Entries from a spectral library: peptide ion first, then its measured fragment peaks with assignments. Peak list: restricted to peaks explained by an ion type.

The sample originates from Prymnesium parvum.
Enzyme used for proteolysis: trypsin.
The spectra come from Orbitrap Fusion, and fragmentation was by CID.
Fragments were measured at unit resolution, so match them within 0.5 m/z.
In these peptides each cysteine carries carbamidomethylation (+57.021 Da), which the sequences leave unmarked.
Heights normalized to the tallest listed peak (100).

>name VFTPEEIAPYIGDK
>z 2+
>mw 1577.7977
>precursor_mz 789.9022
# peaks
(1242.65 6)(b11-H2O)  (1232.65 41)(y11 M+1)  (1231.65 65)(y11)  (1134.66 10)(y10)
(1005.51 7)(y9)  (887.63 11)(b8)  (876.52 11)(y8)  (869.47 8)(b8-H2O)
(816.50 7)(b7)  (798.42 10)(b7-H2O)  (780.92 100)(p-H2O++)  (763.38 37)(y7)
(745.28 6)(y7-H2O)  (740.36 7)(y13++)  (703.24 7)(b6)  (693.34 8)(y6 M+1)
(692.37 26)(y6)  (666.86 45)(y12++)  (616.34 72)(y11++)  (503.24 8)(y9++)
(348.14 25)(b3)  (319.27 10)(y3)  (247.11 7)(b2)
//
Reliability: high